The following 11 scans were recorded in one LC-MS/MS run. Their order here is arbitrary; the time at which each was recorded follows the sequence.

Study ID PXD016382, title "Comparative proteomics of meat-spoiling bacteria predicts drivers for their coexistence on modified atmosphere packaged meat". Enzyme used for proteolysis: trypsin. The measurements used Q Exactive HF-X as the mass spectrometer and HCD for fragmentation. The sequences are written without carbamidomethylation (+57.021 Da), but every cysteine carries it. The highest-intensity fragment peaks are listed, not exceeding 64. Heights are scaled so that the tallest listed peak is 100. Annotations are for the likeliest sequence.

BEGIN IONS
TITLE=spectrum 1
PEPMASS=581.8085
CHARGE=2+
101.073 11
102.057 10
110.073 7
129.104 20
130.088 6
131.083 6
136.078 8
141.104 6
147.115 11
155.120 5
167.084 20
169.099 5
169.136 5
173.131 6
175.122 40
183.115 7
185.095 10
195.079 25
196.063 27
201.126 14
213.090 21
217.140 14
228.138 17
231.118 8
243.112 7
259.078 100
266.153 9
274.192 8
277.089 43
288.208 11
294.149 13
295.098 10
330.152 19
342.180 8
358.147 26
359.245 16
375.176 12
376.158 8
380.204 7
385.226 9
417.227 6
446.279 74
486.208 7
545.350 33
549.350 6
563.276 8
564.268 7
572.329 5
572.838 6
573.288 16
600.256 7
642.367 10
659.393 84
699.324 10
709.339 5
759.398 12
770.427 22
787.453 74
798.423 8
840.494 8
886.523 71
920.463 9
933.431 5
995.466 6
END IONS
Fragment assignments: 175.122 -> y1 +R, 288.208 -> y2 +I, 359.245 -> y3 +A, 446.279 -> y4 +S, 545.350 -> y5 +V, 659.393 -> y6 +N, 787.453 -> y7 +Q, 886.523 -> y8 +V, 277.089 -> b2 +EM(ox), 376.158 -> b3 +V, 642.367 -> y6-NH3, 770.427 -> y7-NH3, 385.226 -> y7-H2O^2, 213.090 -> b2-CH4SO, 259.078 -> b2-H2O, 358.147 -> b3-H2O, 486.208 -> b4-H2O, 600.256 -> b5-H2O, 699.324 -> b6-H2O, 102.057 -> a1, 573.288 -> parent-NH3^2, 228.138 -> int(VQ), 243.112 -> int(QN), 342.180 -> int(VQN), 375.176 -> int(M(ox)VQ), 101.073 -> imm Q
Top candidate: EM(ox)VQNVSAIR (confident)
tR = 32.5 min

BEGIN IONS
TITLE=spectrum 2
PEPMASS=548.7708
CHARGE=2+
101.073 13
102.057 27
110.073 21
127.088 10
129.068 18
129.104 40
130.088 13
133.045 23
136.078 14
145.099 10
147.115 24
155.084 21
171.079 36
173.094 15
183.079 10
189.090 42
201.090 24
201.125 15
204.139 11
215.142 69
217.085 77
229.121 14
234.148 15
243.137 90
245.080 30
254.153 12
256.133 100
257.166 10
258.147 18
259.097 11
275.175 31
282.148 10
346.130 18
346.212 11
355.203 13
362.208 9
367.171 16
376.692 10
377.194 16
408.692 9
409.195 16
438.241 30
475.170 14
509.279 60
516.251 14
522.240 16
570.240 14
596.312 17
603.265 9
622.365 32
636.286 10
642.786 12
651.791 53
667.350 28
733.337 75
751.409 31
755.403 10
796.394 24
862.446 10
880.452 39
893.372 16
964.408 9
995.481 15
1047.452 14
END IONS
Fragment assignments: 147.115 -> y1 +K, 275.175 -> y2 +Q, 438.241 -> y3 +Y, 509.279 -> y4 +A, 622.365 -> y5 +I, 751.409 -> y6 +E, 880.452 -> y7 +E, 995.481 -> y8 +D, 217.085 -> b2 +TD, 346.130 -> b3 +E, 475.170 -> b4 +E, 129.104 -> y1-H2O, 130.088 -> y1-NH3, 257.166 -> y2-H2O, 258.147 -> y2-NH3, 862.446 -> y7-H2O, 189.090 -> a2, 101.073 -> imm Q, 102.057 -> imm E, 136.078 -> imm Y
Top candidate: TDEEIAYQK (confident)
Probable co-eluting peptide: EAVEASYAAGK/2 at m/z 548.28, with 201.090 -> b2, 204.139 -> y2, 346.212 -> y4, 596.312 -> y6, 667.350 -> y7, 796.394 -> y8
tR = 29.8 min

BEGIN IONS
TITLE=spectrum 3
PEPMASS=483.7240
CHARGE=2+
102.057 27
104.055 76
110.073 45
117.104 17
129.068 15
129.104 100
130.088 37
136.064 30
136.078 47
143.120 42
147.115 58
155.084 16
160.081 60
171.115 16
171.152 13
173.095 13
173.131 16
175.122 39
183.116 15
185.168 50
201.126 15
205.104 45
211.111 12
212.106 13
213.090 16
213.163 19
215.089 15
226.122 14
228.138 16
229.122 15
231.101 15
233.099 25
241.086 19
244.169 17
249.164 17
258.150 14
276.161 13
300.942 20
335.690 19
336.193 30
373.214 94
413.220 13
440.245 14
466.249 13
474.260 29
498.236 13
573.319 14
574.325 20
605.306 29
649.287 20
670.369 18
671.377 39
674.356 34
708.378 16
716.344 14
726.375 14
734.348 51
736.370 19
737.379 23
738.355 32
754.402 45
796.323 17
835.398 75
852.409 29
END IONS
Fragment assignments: 147.115 -> y1 +K, 276.161 -> y2 +E, 373.214 -> y3 +P, 474.260 -> y4 +T, 605.306 -> y5 +M, 734.348 -> y6 +E, 835.398 -> y7 +T, 233.099 -> b2 +MT, 129.104 -> y1-H2O, 130.088 -> y1-NH3, 258.150 -> y2-H2O, 229.122 -> y4-NH3^2, 716.344 -> y6-H2O, 215.089 -> b2-H2O, 205.104 -> a2, 102.057 -> imm E, 104.055 -> imm M
Top candidate: MTEMTPEK (confident)
tR = 28.0 min

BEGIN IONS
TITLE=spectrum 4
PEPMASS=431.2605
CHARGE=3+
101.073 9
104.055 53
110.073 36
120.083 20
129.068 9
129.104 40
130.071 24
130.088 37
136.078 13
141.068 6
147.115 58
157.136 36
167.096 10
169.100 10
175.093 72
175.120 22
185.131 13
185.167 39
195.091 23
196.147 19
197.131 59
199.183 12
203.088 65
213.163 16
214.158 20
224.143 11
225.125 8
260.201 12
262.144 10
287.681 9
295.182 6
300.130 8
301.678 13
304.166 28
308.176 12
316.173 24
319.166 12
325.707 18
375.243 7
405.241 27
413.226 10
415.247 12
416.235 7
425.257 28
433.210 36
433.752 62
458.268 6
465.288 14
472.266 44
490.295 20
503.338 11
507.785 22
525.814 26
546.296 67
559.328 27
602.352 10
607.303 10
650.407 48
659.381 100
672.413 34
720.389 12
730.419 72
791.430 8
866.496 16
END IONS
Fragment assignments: 147.115 -> y1 +K, 260.201 -> y2 +L, 559.328 -> y5 +NNA, 672.413 -> y6 +I, 405.241 -> y7^2 +H, 866.496 -> y8 +G, 433.752 -> y8^2, 490.295 -> y9^2 +I, 525.814 -> y10^2 +A, 129.104 -> y1-H2O, 130.088 -> y1-NH3, 224.143 -> b2-H2O, 225.125 -> b2-NH3, 295.182 -> b3-H2O, 465.288 -> b5-H2O, 602.352 -> b6-H2O, 301.678 -> b6-H2O^2, 415.247 -> b8-H2O^2, 472.266 -> b9-H2O^2, 507.785 -> b10-H2O^2, 101.073 -> a1, 214.158 -> a2, 425.257 -> parent-H2O^3, 308.176 -> int(IGH), 110.073 -> imm H
Top candidate: QLAIGHINNALK (confident)
tR = 41.0 min

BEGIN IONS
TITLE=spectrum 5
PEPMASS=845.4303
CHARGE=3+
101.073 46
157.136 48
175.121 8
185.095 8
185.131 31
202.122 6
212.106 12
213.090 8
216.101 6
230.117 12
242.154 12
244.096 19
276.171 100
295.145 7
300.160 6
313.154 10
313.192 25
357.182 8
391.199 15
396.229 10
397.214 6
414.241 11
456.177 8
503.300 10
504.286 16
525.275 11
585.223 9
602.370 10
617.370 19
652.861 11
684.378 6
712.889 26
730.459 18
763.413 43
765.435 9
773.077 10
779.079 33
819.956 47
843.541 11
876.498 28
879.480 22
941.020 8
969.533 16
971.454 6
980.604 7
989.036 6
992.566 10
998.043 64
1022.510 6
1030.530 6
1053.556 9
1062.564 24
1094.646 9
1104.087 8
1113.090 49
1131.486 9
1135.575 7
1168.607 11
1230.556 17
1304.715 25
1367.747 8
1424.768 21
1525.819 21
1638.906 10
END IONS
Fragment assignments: 175.121 -> y1 +R, 276.171 -> y2 +T, 503.300 -> y4 +IN, 602.370 -> y5 +V, 765.435 -> y6 +Y, 879.480 -> y7 +N, 992.566 -> y8 +I, 1304.715 -> y11 +PSQ, 652.861 -> y11^2, 244.096 -> b2 +NE, 971.454 -> b8, 1131.486 -> b9 +C, 1230.556 -> b10 +V, 216.101 -> a2, 295.145 -> int(PSQ-H2O), 313.154 -> int(PSQ), 101.073 -> imm Q
Top candidate: NEMALHFQCVPSQINYVINTR (confident)
tR = 55.3 min

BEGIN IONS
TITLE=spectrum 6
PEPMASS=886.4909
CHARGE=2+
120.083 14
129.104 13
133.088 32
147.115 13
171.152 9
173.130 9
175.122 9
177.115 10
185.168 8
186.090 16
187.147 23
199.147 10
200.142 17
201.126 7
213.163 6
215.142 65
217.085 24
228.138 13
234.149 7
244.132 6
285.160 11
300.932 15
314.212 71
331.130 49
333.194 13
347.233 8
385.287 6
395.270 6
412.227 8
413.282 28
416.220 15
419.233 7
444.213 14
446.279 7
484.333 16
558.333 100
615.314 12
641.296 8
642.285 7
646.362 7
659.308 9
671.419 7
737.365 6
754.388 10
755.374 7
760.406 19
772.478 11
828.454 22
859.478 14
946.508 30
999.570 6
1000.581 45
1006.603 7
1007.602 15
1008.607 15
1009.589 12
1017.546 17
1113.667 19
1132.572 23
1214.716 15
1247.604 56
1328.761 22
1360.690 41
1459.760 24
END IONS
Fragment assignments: 147.115 -> y1 +K, 558.333 -> y5, 671.419 -> y6 +I, 1000.581 -> y9 +IDT, 1113.667 -> y10 +I, 1214.716 -> y11 +T, 1328.761 -> y12 +N, 217.085 -> b2 +SE, 331.130 -> b3 +N, 444.213 -> b4 +I, 659.308 -> b6 +NT, 129.104 -> y1-H2O, 641.296 -> b6-H2O, 642.285 -> b6-NH3, 754.388 -> b7-H2O, 755.374 -> b7-NH3, 416.220 -> a4, 412.227 -> int(PTNV)
Top candidate: SENINTIIDTIPTNVK (confident)
Probable co-eluting peptide: TLVVIDDASVNAEISAR/2 at m/z 886.98, with 175.122 -> y1, 215.142 -> b2, 314.212 -> b3, 333.194 -> y3, 413.282 -> b4, 446.279 -> y4, 646.362 -> y6, 760.406 -> y7, 859.478 -> y8, 946.508 -> y9, 1017.546 -> y10, 1132.572 -> y11, 1247.604 -> y12, 1360.690 -> y13, 1459.760 -> y14
tR = 55.5 min

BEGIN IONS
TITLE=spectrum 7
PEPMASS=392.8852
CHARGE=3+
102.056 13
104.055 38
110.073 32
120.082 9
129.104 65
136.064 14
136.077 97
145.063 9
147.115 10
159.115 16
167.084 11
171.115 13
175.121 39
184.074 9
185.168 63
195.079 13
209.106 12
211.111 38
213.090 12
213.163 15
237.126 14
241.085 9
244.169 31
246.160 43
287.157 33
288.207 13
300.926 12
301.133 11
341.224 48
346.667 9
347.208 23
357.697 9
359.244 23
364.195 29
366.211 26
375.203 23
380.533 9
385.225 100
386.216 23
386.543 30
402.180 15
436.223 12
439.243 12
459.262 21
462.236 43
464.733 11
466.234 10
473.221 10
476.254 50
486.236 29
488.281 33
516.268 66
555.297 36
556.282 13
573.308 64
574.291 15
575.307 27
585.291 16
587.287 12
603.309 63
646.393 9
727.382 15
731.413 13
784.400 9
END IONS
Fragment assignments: 175.121 -> y1 +R, 246.160 -> y2 +A, 347.208 -> y3 +T, 462.236 -> y4 +D, 213.163 -> b2 +VI, 185.168 -> a2
Top candidate: VIGSGTSLDTAR (confident)
tR = 26.8 min

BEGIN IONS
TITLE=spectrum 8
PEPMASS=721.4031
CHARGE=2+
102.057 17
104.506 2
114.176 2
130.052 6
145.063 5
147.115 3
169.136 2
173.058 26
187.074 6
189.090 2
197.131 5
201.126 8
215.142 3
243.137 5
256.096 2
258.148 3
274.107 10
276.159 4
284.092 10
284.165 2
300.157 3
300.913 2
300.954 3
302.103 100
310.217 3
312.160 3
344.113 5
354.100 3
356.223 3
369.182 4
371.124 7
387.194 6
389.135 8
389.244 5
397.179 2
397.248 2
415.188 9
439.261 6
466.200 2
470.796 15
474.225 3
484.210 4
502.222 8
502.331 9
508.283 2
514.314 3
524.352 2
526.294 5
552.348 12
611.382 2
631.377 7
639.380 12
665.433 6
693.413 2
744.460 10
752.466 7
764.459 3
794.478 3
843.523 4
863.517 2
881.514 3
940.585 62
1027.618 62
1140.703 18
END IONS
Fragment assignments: 147.115 -> y1 +K, 276.159 -> y2 +E, 389.244 -> y3 +I, 502.331 -> y4 +L, 631.377 -> y5 +E, 744.460 -> y6 +L, 843.523 -> y7 +V, 940.585 -> y8 +P, 470.796 -> y8^2, 1027.618 -> y9 +S, 514.314 -> y9^2, 1140.703 -> y10 +I, 173.058 -> b2 +DG, 302.103 -> b3 +E, 415.188 -> b4 +I, 502.222 -> b5 +S, 258.148 -> y2-H2O, 284.092 -> b3-H2O, 397.179 -> b4-H2O, 484.210 -> b5-H2O, 145.063 -> a2, 274.107 -> a3, 387.194 -> a4, 474.225 -> a5, 169.136 -> int(PV-CO), 187.074 -> int(GE), 197.131 -> int(PV), 201.126 -> int(IS), 215.142 -> int(EI-CO), 243.137 -> int(EI), 284.165 -> int(SPV), 300.157 -> int(GEI), 310.217 -> int(PVL), 356.223 -> int(LEL), 397.248 -> int(ISPV), 439.261 -> int(PVLE), 552.348 -> int(PVLEL), 665.433 -> int(PVLELI), 102.057 -> imm E
Top candidate: DGEISPVLELIEK (confident)
tR = 62.2 min

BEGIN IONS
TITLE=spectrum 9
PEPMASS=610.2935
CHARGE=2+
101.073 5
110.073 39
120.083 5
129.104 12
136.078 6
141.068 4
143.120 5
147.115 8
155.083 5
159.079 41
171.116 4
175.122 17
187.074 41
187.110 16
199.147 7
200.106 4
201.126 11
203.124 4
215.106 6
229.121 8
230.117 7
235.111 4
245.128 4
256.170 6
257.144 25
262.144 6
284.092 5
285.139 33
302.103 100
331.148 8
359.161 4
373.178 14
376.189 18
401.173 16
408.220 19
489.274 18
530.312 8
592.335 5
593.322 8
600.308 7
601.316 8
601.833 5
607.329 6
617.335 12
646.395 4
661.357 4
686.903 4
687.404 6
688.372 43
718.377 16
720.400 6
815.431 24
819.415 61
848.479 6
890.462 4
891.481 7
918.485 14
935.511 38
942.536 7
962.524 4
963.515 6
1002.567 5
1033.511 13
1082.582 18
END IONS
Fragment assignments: 147.115 -> y1 +K, 262.144 -> y2 +D, 376.189 -> y3 +N, 489.274 -> y4 +L, 617.335 -> y5 +Q, 688.372 -> y6 +A, 819.415 -> y7 +M, 918.485 -> y8 +V, 1033.511 -> y9 +D, 187.074 -> b2 +DA, 302.103 -> b3 +D, 401.173 -> b4 +V, 129.104 -> y1-H2O, 359.161 -> y3-NH3, 600.308 -> y5-NH3, 284.092 -> b3-H2O, 159.079 -> a2, 373.178 -> a4, 187.110 -> int(DV-CO), 200.106 -> int(AQ), 215.106 -> int(DV), 331.148 -> int(MAQ), 101.073 -> imm Q
Top candidate: DADVMAQLNDK (confident)
Probable co-eluting peptide: HFSQIITSMR/2 at m/z 610.32, with 175.122 -> y1, 285.139 -> b2, 607.329 -> y5, 848.479 -> y7, 935.511 -> y8, 1082.582 -> y9
tR = 41.4 min

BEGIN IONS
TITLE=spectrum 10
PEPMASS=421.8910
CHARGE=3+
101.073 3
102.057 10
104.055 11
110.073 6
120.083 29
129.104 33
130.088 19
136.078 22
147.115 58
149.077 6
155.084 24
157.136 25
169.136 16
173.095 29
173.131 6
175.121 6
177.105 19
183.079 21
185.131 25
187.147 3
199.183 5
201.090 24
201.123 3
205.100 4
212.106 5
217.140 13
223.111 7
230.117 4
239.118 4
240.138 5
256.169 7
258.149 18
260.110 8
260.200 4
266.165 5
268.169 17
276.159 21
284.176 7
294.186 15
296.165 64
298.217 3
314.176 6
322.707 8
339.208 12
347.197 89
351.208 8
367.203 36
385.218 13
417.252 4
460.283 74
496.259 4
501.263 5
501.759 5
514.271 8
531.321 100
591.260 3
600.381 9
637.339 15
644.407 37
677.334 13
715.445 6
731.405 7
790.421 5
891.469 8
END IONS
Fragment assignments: 147.115 -> y1 +K, 284.176 -> y2 +H, 514.271 -> y4 +ET, 677.334 -> y5 +Y, 790.421 -> y6 +L, 891.469 -> y7 +T, 129.104 -> y1-H2O, 130.088 -> y1-NH3, 266.165 -> y2-H2O, 496.259 -> y4-H2O, 501.263 -> y8-H2O^2, 501.759 -> y8-NH3^2, 217.140 -> a2, 101.073 -> imm Q, 102.057 -> imm E, 104.055 -> imm M, 110.073 -> imm H, 136.078 -> imm Y
Top candidate: IMQTLYETHK (confident)
tR = 34.0 min

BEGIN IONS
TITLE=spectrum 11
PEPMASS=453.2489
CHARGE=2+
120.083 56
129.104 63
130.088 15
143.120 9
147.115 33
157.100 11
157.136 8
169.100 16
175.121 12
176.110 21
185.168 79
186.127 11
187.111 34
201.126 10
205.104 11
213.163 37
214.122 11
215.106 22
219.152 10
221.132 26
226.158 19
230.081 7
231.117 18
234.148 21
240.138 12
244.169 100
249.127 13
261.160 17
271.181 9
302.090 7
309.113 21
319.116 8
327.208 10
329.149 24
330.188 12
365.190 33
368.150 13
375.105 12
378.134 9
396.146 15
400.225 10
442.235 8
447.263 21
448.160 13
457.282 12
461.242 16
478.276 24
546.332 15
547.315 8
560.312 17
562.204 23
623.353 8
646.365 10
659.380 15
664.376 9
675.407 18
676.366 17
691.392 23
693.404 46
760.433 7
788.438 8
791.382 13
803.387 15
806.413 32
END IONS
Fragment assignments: 147.115 -> y1 +K, 234.148 -> y2 +S, 365.190 -> y3 +M, 478.276 -> y4 +I, 691.392 -> y6 +NV, 806.413 -> y7 +D, 215.106 -> b2 +VD, 329.149 -> b3 +N, 129.104 -> y1-H2O, 130.088 -> y1-NH3, 187.111 -> a2, 327.208 -> int(NVI), 442.235 -> int(DNVI)
Top candidate: VDNVIMSK (confident)
tR = 33.0 min